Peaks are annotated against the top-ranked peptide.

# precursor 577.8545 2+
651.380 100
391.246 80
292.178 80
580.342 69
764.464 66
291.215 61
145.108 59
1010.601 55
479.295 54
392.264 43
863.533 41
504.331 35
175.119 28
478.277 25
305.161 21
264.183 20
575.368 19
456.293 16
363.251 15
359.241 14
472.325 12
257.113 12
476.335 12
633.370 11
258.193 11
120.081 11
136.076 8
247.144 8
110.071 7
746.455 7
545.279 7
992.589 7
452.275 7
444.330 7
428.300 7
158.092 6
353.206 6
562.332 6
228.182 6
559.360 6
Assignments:
291.215: y1
392.264: y2
479.295: y3
580.342: y4
651.380: y5
764.464: y6
863.533: y7
292.178: b1
391.246: b2
504.331: b3
575.368: b4
562.332: y4-H2O
633.370: y5-H2O
746.455: y6-H2O
264.183: a1
363.251: a2
476.335: a3
120.081: F immonium
145.108: whole tag
Proposed peptide: (+144.10)-FVIATSTK(+144.10), secure, 99%
Mods: an iTRAQ 4-plex tag on the N-terminus and an iTRAQ 4-plex tag on K8 | Precursor error: -0.5 ppm | Cleavages seen: 7 of 7 | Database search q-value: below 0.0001 | Observed mass: 1153.694 Da | Order not fixed by the main ion series: none

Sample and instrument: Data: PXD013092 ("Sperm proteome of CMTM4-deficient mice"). The sample originates from Mus musculus. The sample: material: sperm; itraq mix: Cmtm4 knockout and wild type. Digest: trypsin. Tandem mass spectra were obtained on Q Exactive.